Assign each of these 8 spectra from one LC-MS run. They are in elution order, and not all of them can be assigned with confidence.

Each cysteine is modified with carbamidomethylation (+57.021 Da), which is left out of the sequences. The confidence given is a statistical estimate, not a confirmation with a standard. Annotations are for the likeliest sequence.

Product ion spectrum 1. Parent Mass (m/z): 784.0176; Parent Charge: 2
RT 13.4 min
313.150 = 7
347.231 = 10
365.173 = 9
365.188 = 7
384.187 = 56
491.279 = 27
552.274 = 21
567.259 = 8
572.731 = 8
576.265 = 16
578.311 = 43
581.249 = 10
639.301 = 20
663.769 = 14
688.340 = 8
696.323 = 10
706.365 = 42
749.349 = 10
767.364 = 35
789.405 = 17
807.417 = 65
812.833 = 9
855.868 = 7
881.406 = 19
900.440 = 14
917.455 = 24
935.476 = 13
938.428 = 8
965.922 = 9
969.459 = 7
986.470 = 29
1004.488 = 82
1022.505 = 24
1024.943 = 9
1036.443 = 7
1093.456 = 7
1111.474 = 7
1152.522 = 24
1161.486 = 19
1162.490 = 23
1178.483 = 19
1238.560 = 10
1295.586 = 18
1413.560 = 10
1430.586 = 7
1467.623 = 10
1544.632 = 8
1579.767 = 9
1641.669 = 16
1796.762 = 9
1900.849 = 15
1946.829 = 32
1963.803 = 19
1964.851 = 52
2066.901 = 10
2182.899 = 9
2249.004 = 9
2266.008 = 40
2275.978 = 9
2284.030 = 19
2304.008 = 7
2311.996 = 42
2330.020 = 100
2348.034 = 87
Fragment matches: none
Top hit: not identified

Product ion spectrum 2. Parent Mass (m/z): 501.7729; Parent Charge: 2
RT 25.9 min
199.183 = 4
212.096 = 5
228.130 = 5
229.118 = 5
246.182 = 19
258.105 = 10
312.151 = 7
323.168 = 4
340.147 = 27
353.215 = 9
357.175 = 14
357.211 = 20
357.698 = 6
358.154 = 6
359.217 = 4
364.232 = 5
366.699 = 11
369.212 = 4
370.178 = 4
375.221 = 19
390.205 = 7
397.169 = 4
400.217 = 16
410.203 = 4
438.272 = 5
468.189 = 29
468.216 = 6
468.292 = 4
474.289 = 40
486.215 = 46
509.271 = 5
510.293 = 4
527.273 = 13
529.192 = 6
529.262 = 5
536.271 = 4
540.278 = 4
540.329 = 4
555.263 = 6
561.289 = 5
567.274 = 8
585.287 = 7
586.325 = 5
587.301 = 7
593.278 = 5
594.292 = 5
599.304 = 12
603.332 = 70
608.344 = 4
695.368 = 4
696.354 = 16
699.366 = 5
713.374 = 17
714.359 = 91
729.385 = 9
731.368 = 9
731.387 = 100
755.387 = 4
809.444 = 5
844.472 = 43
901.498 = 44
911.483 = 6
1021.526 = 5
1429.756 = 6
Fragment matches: none
Top hit: unidentified

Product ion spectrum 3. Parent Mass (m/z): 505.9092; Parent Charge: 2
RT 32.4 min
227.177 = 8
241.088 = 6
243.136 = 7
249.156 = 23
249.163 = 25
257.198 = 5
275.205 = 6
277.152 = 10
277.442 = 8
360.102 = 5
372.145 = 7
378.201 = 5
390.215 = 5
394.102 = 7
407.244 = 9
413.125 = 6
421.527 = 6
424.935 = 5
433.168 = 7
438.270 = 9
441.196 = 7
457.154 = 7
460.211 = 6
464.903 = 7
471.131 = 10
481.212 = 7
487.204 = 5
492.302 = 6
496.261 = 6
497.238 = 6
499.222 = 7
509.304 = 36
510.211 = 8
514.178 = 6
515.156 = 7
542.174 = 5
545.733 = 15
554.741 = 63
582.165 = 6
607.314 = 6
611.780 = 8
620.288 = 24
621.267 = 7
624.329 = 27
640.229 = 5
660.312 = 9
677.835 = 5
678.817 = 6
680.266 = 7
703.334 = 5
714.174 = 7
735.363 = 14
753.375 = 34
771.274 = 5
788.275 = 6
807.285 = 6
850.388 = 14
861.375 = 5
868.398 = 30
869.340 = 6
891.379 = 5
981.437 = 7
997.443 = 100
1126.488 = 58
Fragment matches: none
Top hit: no confident match

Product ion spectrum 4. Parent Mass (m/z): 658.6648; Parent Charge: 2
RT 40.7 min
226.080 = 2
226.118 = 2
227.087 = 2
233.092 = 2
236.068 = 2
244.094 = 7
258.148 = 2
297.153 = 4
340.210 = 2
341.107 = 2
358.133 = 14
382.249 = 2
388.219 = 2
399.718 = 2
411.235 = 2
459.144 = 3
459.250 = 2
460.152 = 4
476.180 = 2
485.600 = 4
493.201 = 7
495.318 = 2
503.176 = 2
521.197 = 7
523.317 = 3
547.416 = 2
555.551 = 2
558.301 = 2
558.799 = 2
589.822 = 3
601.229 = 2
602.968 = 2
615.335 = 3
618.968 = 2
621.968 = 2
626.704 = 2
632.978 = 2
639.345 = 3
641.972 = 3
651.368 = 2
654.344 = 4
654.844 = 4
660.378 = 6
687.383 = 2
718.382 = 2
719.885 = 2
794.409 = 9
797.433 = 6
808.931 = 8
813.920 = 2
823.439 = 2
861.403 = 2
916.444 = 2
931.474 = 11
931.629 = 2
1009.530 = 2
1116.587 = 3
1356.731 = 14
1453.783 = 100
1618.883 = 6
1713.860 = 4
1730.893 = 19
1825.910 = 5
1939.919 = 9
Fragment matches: none
Top hit: no reliable match

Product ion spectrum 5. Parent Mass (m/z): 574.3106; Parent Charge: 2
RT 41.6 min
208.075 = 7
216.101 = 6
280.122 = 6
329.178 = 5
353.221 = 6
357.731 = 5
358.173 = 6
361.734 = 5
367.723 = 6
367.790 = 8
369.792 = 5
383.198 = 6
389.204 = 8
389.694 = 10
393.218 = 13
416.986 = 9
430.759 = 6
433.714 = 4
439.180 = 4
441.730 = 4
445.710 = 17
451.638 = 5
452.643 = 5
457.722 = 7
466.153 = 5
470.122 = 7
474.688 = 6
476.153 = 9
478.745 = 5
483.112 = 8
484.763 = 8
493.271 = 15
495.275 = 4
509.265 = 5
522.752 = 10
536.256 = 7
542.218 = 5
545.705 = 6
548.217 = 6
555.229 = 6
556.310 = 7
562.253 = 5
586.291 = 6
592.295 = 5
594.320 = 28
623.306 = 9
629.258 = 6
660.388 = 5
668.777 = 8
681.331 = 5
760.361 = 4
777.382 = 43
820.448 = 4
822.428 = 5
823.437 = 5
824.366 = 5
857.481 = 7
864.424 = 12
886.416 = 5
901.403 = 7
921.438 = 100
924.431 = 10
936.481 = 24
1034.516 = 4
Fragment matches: none
Top hit: no reliable match

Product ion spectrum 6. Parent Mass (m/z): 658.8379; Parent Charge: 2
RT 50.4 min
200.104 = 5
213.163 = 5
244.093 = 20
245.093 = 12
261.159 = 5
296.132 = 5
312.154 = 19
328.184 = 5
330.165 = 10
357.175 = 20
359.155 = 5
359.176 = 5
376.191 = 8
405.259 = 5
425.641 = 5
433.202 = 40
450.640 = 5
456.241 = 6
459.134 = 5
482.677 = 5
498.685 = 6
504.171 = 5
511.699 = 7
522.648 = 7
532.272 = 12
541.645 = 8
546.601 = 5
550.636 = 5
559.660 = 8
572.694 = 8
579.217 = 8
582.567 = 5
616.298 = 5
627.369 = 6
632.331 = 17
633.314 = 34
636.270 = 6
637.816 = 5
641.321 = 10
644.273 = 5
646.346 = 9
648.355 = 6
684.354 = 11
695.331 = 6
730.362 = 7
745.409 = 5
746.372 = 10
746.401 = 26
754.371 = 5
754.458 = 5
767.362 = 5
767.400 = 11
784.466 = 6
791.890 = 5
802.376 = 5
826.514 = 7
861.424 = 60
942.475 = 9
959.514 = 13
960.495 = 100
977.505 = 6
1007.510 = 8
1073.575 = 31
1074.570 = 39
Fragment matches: none
Top hit: unknown

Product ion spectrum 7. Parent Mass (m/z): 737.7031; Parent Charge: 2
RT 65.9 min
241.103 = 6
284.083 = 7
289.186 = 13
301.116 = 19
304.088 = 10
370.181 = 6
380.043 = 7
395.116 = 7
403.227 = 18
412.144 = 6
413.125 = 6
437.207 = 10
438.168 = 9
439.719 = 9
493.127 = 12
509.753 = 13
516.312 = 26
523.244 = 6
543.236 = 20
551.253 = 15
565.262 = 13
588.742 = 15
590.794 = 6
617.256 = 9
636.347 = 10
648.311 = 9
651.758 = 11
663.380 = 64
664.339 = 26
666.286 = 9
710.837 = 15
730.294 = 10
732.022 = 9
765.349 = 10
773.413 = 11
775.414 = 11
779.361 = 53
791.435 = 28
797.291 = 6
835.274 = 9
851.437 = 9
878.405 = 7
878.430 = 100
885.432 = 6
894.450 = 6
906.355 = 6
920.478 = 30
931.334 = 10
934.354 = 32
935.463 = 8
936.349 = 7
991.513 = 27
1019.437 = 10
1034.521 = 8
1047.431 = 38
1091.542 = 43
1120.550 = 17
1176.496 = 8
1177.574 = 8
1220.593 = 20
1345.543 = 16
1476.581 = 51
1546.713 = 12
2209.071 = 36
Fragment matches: none
Top hit: no confident match
Seems to contain ions of: LGEHNIDVLEGNEQFINAAK (3+, m/z 737.70): y(3)+ 289.186, y(4)+ 403.227, y(5)+ 516.312, y(6)+ 663.380, b(6)+ 664.339, y(8)+ 920.478, y(9)+ 1034.521, y(10)+ 1091.542, y(11)+ 1220.593

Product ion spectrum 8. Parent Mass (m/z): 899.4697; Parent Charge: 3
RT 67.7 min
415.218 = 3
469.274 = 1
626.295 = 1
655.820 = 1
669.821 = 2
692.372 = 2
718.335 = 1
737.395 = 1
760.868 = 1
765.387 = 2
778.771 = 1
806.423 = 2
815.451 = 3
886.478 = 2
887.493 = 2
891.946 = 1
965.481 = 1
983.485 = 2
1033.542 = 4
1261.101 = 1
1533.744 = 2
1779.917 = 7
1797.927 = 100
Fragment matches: none
Top hit: unknown

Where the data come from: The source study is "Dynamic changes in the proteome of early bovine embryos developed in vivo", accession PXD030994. The biological material was derived from Bos taurus. Embryo pools lysed, reduced, alkylated and Trypsin/LysC digested with PreOmics iST kit; one embryo-equivalent (~300 ng) on Aurora C18 nanoLC column, 120 min gradient, timsTOF Pro DDA-PASEF; spectral counting quantification. The protein sample was treated with trypsin for digestion. Data acquired on timsTOF Pro.